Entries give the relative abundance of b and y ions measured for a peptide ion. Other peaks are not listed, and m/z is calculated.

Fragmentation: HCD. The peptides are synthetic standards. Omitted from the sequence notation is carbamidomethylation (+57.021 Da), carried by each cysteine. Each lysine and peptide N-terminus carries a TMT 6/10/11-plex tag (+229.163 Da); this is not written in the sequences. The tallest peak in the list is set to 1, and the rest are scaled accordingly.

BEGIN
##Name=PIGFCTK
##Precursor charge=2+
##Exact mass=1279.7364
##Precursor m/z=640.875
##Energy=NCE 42
Peak m/z	int	Annotation
954.528	0.27	y6+
841.444	1.00	y5+
804.428	0.25	b5+
784.422	0.31	y4+
644.397	0.40	b4+
637.354	0.92	y3+
497.328	0.56	b3+
477.323	0.62	y2+
440.307	0.72	b2+
376.276	0.98	y1+
327.223	0.16	b1+
END

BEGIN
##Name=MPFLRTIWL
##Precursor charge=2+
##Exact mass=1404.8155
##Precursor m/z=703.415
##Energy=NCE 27
Peak m/z	int	Annotation
1088.649	0.04	b7+
1045.619	0.65	y8+
801.498	0.02	y6+
718.416	0.04	b4+
688.414	0.03	y5+
637.868	0.36	b8++
605.332	0.04	b3+
544.828	0.14	b7++
523.313	0.03	y8++
488.286	0.07	b6++
437.762	0.08	b5++
361.211	1.00	b1+
318.181	0.18	y2+
END

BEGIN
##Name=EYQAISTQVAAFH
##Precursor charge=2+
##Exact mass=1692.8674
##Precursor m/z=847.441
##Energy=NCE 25
Peak m/z	int	Annotation
1538.805	0.11	b12+
1391.737	0.17	b11+
1335.669	0.01	y12+
1320.700	0.11	b10+
1249.663	0.12	b9+
1150.594	0.10	b8+
1044.547	0.01	y10+
1022.536	0.04	b7+
973.510	0.02	y9+
921.488	0.08	b6+
860.426	0.05	y8+
834.456	0.31	b5+
773.394	0.02	y7+
721.372	0.10	b4+
672.346	0.02	y6+
650.335	0.07	b3+
544.288	0.06	y5+
522.276	0.04	b2+
487.259	0.03	y9++
445.219	0.22	y4+
374.182	0.24	y3+
359.213	0.09	b1+
303.145	0.58	y2+
156.077	1.00	y1+
END

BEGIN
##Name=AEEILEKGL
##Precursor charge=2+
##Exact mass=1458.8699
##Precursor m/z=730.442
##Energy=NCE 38
Peak m/z	int	Annotation
1159.677	0.19	y8+
1030.635	0.16	y7+
914.503	0.42	b6+
901.592	0.21	y6+
788.508	0.40	y5+
785.461	0.43	b5+
675.424	0.42	y4+
672.377	0.68	b4+
664.895	0.30	b8++
636.384	0.53	b7++
559.292	1.00	b3+
546.381	0.71	y3+
430.250	0.61	b2+
301.207	0.61	b1+
END

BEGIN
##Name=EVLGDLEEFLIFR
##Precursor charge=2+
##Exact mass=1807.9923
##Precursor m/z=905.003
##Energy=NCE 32
Peak m/z	int	Annotation
1634.888	0.07	b12+
1487.819	0.11	b11+
1450.794	0.32	y12+
1374.735	0.21	b10+
1351.726	0.40	y11+
1261.651	0.23	b9+
1238.642	0.44	y10+
1181.620	0.09	y9+
1114.583	0.47	b8+
1066.593	0.72	y8+
985.540	0.27	b7+
953.509	0.10	y7+
856.498	0.20	b6+
824.466	0.26	y6+
743.414	1.00	b5+
695.424	0.35	y5+
628.387	0.13	b4+
571.365	0.53	b3+
548.355	0.06	y4+
458.281	0.77	b2+
435.271	0.08	y3+
359.213	0.89	b1+
322.187	0.12	y2+
175.119	0.42	y1+
END

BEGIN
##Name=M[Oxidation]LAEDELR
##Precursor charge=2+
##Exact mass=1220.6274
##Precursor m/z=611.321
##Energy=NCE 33
Peak m/z	int	Annotation
1047.523	0.03	b7+
934.439	0.18	b6+
845.436	0.14	y7+
805.396	0.14	b5+
732.352	0.11	y6+
690.369	0.06	b4+
661.315	0.02	y5+
561.327	0.06	b3+
532.273	0.14	y4+
490.290	0.05	b2+
417.246	0.56	y3+
377.206	0.10	b1+
288.203	1.00	y2+
175.119	0.46	y1+
END